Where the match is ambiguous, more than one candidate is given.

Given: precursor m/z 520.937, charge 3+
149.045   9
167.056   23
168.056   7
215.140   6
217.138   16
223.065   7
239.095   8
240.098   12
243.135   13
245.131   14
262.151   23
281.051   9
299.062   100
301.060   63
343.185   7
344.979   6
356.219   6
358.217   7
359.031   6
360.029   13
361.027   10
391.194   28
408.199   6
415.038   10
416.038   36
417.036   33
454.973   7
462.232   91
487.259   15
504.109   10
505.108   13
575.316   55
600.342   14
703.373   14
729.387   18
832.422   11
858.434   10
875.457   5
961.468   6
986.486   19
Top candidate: MLLELEEQLAESR, probability 99%
Modifications: none; Calculated mass: 1559.7865 Da; Source protein: Leucine-rich repeat flightless-interacting protein 1 (LRRFIP1, Q32MZ4); Protein positions: 198-210; Taxon: Homo sapiens; Observed mass: 1559.789 Da
Annotated peaks: int LE-CO (215.140); a2 (217.138); int LE (243.135); b2 (245.131); y2 (262.151); y6-H2O++ (343.185); int LLE (356.219); b3 (358.217); y3 (391.194); y7-NH3++ (408.199); y4 (462.232); b4 (487.259); y5 (575.316); b5 (600.342); y6 (703.373); b6 (729.387); y7 (832.422); b7 (858.434); y8 (961.468); b8 (986.486)

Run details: Material from Homo sapiens was analysed. Note that fragmentation was by HCD.